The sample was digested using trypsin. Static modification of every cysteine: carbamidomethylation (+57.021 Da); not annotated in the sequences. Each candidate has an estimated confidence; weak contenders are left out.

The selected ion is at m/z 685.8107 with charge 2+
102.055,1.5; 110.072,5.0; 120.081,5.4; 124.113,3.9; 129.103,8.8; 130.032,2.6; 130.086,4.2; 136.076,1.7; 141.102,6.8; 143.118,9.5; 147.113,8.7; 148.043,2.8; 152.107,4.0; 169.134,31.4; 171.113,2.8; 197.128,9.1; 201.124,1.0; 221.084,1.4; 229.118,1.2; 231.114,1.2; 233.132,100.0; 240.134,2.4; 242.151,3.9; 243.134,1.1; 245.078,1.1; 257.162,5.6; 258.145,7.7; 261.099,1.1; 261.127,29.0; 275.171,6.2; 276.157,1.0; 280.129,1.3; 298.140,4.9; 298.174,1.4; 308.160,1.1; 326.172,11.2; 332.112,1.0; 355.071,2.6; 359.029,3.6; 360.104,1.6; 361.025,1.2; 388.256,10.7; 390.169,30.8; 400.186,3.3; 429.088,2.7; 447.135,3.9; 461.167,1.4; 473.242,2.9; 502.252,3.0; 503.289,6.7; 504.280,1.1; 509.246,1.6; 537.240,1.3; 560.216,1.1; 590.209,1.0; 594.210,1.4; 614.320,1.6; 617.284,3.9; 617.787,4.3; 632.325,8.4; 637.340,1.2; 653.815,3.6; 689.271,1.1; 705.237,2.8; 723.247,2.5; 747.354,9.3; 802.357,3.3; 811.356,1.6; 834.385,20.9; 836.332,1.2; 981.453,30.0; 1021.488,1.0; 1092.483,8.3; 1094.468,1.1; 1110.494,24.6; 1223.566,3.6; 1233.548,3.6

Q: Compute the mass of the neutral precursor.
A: The neutral mass is 1369.607 Da, from (m/z − 1.00728) × 2.

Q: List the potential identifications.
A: M[Oxidation]IEFSDEDLQK (very high, 99%)

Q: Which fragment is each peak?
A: a2+ = 233.132, b3+ = 390.169, y8+ = 981.453, b2+ = 261.127, y9+ = 1110.494, y7+ = 834.385, b3-CH4SO+ = 326.172, y3+ = 388.256, y6+ = 747.354, b2-CH4SO+ = 197.128, y1-H2O+ = 129.103, y1+ = 147.113, y5+ = 632.325, y9-H2O+ = 1092.483, y2-NH3+ = 258.145, y2+ = 275.171, y2-H2O+ = 257.162, imm(F) = 120.081, y1-NH3+ = 130.086, int(LQ) = 242.151, int(SDED) = 447.135, parent-CH4SO++ = 653.815, b4-CH4SO+ = 473.242, int(DED) = 360.104, y5-H2O+ = 614.320, a4+ = 509.246, imm(E) = 102.055, b4+ = 537.240, int(DL) = 229.118, int(DE) = 245.078, int(IE) = 243.134, int(DL-CO) = 201.124, int(SDE) = 332.112